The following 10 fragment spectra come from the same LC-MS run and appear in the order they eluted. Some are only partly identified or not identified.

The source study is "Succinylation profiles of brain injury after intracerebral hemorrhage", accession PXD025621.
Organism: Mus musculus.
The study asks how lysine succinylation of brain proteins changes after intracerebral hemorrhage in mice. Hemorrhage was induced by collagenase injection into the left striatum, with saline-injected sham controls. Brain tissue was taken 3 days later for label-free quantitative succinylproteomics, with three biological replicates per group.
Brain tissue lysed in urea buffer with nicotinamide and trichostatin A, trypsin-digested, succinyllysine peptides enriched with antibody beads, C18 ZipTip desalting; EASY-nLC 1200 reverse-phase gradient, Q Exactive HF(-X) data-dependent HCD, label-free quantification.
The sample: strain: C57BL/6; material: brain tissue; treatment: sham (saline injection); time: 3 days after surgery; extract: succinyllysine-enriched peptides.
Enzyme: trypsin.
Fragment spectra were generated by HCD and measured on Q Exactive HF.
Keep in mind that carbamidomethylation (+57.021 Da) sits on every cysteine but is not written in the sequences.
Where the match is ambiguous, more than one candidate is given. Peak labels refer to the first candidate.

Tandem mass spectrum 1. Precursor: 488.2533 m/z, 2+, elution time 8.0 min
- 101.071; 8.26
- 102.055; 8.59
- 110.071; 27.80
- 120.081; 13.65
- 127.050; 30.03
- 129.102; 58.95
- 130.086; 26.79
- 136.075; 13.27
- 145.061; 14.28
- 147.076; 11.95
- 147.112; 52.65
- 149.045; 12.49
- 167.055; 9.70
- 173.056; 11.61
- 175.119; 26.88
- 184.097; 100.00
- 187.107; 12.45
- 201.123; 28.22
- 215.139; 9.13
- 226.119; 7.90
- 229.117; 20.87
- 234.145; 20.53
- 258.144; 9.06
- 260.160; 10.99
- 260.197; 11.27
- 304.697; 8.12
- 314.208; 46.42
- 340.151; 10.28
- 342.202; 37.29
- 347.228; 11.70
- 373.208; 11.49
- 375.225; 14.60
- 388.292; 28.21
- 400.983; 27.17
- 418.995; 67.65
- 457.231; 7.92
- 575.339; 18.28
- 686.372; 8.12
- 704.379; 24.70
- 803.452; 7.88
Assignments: 147.112 [y1 +K] | 234.145 [y2 +S] | 347.228 [y3 +L] | 575.339 [y4 +K(+100.02)] | 704.379 [y5 +E] | 803.452 [y6 +V] | 173.056 [b2 +GD] | 129.102 [y1-H2O] | 130.086 [y1-NH3] | 686.372 [y5-H2O] | 145.061 [a2] | 457.231 [int. VEK(+100.02)] | 102.055 [imm(E)]
Best hit: GDVEK(+100.02)LSK - very high
Modified residues: succinylation on K5 | Matched intensity: 31% | From protein: Actin-related protein 2 (Actr2, P61161)

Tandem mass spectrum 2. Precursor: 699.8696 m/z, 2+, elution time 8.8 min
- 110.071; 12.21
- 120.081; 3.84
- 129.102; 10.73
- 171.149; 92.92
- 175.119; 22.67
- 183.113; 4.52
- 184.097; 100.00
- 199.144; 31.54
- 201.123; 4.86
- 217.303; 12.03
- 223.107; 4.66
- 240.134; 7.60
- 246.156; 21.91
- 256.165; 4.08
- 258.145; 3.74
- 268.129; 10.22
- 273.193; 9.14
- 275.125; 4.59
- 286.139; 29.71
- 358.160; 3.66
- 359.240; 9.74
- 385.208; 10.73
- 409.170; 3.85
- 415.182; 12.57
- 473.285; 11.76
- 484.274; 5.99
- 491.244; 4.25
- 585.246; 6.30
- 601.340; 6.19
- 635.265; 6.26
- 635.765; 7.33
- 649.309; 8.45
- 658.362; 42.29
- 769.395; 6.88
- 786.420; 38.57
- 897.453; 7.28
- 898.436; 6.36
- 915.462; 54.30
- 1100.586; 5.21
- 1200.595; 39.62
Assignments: 175.119 [y1 +R] | 246.156 [y2 +A] | 359.240 [y3 +L] | 473.285 [y4 +N] | 601.340 [y5 +Q] | 658.362 [y6 +G] | 786.420 [y7 +Q] | 915.462 [y8 +E] | 1200.595 [y10 +GK(+100.02)] | 199.144 [b2 +VV] | 256.165 [b3 +G] | 484.274 [b4 +K(+100.02)] | 769.395 [y7-NH3] | 897.453 [y8-H2O] | 898.436 [y8-NH3] | 171.149 [a2] | 258.145 [int. GK(+100.02)-CO] | 286.139 [int. GK(+100.02)] | 358.160 [int. K(+100.02)E] | 385.208 [int. VGK(+100.02)] | 415.182 [int. GK(+100.02)E]
Best hit: VVGK(+100.02)EQGQNLAR - very high
Modified residues: succinylation on K4 | Matched intensity: 67%

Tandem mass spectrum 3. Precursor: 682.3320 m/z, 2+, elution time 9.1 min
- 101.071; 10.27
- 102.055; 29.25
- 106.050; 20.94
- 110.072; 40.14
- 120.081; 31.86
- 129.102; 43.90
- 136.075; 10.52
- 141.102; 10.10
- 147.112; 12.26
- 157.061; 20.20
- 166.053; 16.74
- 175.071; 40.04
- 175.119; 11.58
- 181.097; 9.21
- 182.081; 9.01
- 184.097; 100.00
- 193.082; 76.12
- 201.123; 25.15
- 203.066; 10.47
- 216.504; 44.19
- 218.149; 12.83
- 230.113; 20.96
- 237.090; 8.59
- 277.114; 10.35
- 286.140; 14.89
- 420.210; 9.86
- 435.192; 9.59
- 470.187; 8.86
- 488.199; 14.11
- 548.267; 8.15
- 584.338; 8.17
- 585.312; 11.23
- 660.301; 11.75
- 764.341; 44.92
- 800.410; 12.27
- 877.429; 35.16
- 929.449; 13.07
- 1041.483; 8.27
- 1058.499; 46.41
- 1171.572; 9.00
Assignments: 106.050 [y1 +S] | 193.082 [y2 +S] | 584.338 [b4] | 800.410 [b6 +TD] | 929.449 [b7 +E] | 1058.499 [b8 +E] | 1171.572 [b9 +I] | 175.071 [y2-H2O] | 1041.483 [b8-NH3] | 102.055 [imm(E)]
Best hit: KLNK(+100.02)TDEEISS - very high
Modified residues: succinylation on K4 | Matched intensity: 30% | From protein: Syntaxin-binding protein 1 (Stxbp1, O08599)

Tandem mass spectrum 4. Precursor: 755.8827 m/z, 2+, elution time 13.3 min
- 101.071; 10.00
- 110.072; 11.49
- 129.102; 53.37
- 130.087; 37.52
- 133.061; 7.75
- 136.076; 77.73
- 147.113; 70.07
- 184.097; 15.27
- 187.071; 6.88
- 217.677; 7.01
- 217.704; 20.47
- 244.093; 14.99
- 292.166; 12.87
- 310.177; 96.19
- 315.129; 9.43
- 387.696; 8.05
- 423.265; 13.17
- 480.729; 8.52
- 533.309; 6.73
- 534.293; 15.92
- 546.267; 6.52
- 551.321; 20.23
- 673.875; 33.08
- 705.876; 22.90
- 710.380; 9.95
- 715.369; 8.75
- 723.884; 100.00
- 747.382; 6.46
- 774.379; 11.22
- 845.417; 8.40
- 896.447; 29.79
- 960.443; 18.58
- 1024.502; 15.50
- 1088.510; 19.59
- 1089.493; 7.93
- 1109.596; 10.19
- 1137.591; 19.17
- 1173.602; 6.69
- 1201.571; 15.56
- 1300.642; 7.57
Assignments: 147.113 [y1 +K] | 310.177 [y2 +Y] | 423.265 [y3 +L] | 551.321 [y4 +Q] | 546.267 [b4] | 774.379 [b5 +K(+100.02)] | 387.696 [b5^2] | 845.417 [b6 +A] | 960.443 [b7 +D] | 480.729 [b7^2] | 1088.510 [b8 +Q] | 1201.571 [b9 +L] | 129.102 [y1-H2O] | 130.087 [y1-NH3] | 292.166 [y2-H2O] | 533.309 [y4-H2O] | 534.293 [y4-NH3] | 710.380 [b5-CH4SO] | 896.447 [b7-CH4SO] | 1024.502 [b8-CH4SO] | 1137.591 [b9-CH4SO] | 1173.602 [a9] | 723.884 [parent-CH4SO^2] | 747.382 [parent-NH3^2] | 187.071 [int. AD] | 244.093 [int. DQ] | 315.129 [int. ADQ] | 101.071 [imm(Q)] | 136.076 [imm(Y)]
Best hit: RM(+15.99)ELK(+100.02)ADQLYK - very high
Modified residues: oxidation on M2 and succinylation on K5 | Matched intensity: 83%

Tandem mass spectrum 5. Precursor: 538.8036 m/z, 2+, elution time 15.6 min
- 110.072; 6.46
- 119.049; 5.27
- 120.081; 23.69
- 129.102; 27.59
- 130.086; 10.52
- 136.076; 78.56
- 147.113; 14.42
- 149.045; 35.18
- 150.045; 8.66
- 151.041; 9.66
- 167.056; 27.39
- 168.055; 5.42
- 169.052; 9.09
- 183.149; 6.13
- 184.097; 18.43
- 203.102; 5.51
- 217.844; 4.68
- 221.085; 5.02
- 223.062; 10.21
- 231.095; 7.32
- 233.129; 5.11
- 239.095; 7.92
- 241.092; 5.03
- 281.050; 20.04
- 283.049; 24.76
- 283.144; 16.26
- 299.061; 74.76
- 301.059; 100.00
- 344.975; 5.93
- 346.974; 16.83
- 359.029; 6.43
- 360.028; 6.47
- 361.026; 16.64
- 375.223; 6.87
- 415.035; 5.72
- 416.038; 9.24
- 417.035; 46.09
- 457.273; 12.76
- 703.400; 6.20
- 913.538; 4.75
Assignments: 147.113 [y1 +K] | 703.400 [y5] | 913.538 [y7 +PI] | 457.273 [y7^2] | 129.102 [y1-H2O] | 130.086 [y1-NH3] | 233.129 [a2] | 136.076 [imm(Y)]
Best hit: YPIK(+100.02)QSLK - high
Modified residues: succinylation on K4 | Matched intensity: 22% | From protein: V-type proton ATPase subunit C 1 (Atp6v1c1, Q9Z1G3)

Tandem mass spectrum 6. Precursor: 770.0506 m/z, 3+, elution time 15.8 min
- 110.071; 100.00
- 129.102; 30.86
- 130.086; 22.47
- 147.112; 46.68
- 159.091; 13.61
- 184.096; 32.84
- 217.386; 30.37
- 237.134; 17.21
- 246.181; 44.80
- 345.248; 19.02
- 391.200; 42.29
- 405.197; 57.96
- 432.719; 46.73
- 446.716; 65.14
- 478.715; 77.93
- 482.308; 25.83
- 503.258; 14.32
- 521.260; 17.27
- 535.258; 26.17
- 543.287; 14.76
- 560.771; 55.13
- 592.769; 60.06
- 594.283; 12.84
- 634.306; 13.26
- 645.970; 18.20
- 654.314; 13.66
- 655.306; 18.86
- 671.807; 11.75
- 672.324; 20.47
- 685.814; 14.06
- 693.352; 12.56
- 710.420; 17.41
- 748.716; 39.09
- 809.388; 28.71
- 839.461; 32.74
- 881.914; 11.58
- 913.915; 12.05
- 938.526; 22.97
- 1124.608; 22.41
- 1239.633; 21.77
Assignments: 147.112 [y1 +K] | 246.181 [y2 +V] | 345.248 [y3 +V] | 482.308 [y4 +H] | 710.420 [y5 +K(+100.02)] | 839.461 [y6 +E] | 938.526 [y7 +V] | 1124.608 [y8 +W] | 1239.633 [y9 +D] | 543.287 [b4] | 672.324 [b5 +E] | 809.388 [b6 +H] | 405.197 [b6^2] | 478.715 [b7^2 +M(+15.99)] | 535.258 [b8^2 +I] | 592.769 [b9^2 +D] | 685.814 [b10^2 +W] | 913.915 [b13^2 +VEK(+100.02)] | 129.102 [y1-H2O] | 130.086 [y1-NH3] | 654.314 [b5-H2O] | 655.306 [b5-NH3] | 748.716 [parent-CH4SO^3] | 237.134 [int. HV] | 594.283 [int. VEK(+100.02)H] | 110.071 [imm(H)] | 159.091 [imm(W)]
Best hit: RKEEEHM(+15.99)IDWVEK(+100.02)HVVK - very high
Modified residues: oxidation on M7 and succinylation on K13 | Matched intensity: 69% | From protein: ATP synthase peripheral stalk subunit b, mitochondrial (Atp5pb, Q9CQQ7)

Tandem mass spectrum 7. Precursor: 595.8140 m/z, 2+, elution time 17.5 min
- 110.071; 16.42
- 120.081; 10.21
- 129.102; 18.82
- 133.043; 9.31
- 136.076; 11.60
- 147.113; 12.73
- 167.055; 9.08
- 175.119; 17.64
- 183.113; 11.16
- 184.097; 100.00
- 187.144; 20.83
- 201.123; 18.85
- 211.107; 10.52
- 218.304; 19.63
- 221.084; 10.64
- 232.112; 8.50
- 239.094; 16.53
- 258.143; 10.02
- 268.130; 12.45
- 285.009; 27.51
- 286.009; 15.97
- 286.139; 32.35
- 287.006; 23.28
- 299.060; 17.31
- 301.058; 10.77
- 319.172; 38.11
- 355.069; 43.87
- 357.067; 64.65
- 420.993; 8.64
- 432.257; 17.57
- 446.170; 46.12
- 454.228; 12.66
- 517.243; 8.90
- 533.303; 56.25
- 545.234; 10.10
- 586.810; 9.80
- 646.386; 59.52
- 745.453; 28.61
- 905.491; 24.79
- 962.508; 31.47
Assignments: 175.119 [y1 +R] | 319.172 [y3 +SG] | 432.257 [y4 +I] | 533.303 [y5 +T] | 646.386 [y6 +I] | 745.453 [y7 +V] | 905.491 [y8 +C] | 962.508 [y9 +G] | 286.139 [b2 +K(+100.02)G] | 446.170 [b3 +C] | 545.234 [b4 +V] | 268.130 [b2-H2O] | 201.123 [a1] | 258.143 [a2] | 517.243 [a4] | 586.810 [parent-H2O^2] | 133.043 [imm(C(cam))]
Best hit: K(+100.02)GCVITISGR - very high
Modified residues: succinylation on K1 | Matched intensity: 46% | From protein: Cytosolic acyl coenzyme A thioester hydrolase (Acot7, Q91V12)

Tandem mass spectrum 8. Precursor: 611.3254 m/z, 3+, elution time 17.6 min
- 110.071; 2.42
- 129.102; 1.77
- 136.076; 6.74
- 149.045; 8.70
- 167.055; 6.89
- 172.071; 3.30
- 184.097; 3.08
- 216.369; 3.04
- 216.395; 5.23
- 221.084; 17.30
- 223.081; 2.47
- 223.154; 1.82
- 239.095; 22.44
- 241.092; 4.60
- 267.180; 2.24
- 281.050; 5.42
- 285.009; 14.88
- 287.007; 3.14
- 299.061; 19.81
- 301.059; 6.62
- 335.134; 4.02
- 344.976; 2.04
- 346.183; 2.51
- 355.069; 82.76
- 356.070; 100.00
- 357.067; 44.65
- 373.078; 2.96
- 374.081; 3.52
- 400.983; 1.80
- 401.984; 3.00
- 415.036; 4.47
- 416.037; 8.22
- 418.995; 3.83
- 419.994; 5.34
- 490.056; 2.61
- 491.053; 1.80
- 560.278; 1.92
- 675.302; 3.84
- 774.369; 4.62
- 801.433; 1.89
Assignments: 801.433 [y6]
Best hit: LPRPPPPEM(+15.99)PESLKK(+100.02) - low; LPRPPPPEM(+15.99)PESLK(+100.02)K - very low
The fragments leave the site open.
Likely interfering peptide: GNYLVDVDGNR/2 at m/z 611.30, with 172.071 [b2] | 335.134 [b3] | 346.183 [y3] | 560.278 [y5] | 675.302 [y6] | 774.369 [y7]

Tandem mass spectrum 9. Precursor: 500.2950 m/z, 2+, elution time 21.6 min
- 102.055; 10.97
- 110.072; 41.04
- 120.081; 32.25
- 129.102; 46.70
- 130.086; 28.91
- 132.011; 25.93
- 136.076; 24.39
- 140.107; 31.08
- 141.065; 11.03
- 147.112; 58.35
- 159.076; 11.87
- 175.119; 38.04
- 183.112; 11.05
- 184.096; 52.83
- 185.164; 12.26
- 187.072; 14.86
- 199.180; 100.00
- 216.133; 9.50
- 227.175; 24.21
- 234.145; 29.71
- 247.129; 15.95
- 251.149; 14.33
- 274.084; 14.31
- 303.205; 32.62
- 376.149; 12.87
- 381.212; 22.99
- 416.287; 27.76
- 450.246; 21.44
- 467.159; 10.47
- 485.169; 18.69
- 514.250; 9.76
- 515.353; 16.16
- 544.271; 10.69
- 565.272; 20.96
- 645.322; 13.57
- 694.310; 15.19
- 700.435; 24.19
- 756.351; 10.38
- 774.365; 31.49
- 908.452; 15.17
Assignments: 175.119 [y1 +R] | 700.435 [y5] | 187.072 [b2 +GE] | 159.076 [a2] | 102.055 [imm(E)]
Best hit: GEIAK(+100.02)IIR - high
Modified residues: succinylation on K5 | Matched intensity: 10% | From protein: OCIA domain-containing protein 2 (Ociad2, Q9D8W7)

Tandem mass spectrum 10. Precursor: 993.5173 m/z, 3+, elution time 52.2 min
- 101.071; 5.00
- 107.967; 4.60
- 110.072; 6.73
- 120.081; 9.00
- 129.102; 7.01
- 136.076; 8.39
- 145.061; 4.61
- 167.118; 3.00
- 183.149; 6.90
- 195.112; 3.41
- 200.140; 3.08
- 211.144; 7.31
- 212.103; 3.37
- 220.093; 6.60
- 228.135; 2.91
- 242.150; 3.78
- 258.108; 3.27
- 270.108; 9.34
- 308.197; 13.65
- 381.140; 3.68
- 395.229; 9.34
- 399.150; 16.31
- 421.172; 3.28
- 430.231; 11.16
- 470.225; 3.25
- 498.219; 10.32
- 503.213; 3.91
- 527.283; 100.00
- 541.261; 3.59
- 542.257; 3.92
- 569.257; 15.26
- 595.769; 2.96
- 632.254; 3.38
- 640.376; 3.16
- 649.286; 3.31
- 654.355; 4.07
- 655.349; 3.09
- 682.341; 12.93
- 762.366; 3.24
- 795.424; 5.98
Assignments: 220.093 [y3 +SGG] | 430.231 [y5 +PI] | 527.283 [y6 +P] | 258.108 [b2 +QE] | 421.172 [b3 +Y] | 649.286 [b5 +VE] | 762.366 [b6 +L] | 503.213 [b4-NH3] | 632.254 [b5-NH3] | 101.071 [a1] | 145.061 [int. SG] | 167.118 [int. PP-CO] | 183.149 [int. IP-CO] | 195.112 [int. PP] | 211.144 [int. IP] | 242.150 [int. QL] | 270.108 [int. PGD] | 308.197 [int. IPP] | 395.229 [int. PPIS] | 399.150 [int. PGDE] | 498.219 [int. PGDEV] | 569.257 [int. PGDEVA] | 136.076 [imm(Y)]
Best hit: QEYVELGDQQLLLQPGDEVAIIPPISGG - high
Modified residues: none | Matched intensity: 75% | From protein: Molybdopterin synthase sulfur carrier subunit (Mocs2, Q9Z224)